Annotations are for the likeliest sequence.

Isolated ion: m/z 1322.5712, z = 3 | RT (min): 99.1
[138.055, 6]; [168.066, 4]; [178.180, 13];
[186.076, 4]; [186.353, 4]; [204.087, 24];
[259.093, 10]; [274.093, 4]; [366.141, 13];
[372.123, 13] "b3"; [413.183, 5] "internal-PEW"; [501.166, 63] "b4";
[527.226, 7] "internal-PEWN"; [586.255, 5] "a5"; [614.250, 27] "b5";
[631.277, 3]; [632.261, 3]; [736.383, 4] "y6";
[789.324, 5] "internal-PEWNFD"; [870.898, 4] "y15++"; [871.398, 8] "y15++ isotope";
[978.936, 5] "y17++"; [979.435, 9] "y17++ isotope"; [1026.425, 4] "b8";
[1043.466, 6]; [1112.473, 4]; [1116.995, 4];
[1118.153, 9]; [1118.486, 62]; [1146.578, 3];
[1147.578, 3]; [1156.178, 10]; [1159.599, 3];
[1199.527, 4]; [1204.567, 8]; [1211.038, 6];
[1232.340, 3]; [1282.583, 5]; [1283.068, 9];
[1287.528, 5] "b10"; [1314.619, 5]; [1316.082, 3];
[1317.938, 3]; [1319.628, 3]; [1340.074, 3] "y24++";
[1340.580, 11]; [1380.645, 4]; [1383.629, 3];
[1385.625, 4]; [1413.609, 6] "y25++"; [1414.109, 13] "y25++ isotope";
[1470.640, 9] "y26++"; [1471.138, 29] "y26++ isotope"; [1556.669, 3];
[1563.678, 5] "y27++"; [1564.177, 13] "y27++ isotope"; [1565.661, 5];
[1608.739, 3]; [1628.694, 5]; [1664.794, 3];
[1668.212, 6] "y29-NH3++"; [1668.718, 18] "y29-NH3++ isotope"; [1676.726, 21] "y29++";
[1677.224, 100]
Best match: C(+39.99)VEELPEWNFDGSSTFQSEGSNSDMYLHPVAM(+15.99)FR
P(correct): 35%
Could also be: none in contention
Observed mass: 3964.692 Da

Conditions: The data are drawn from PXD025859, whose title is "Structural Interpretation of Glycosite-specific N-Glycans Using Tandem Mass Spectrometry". Sample conditions: organism: Mus musculus; material: brain; treatment: untreated; extract: MAX glycopeptide enrichment. The peptides come from proteins digested with trypsin. Measured on Orbitrap Fusion Lumos (HCD).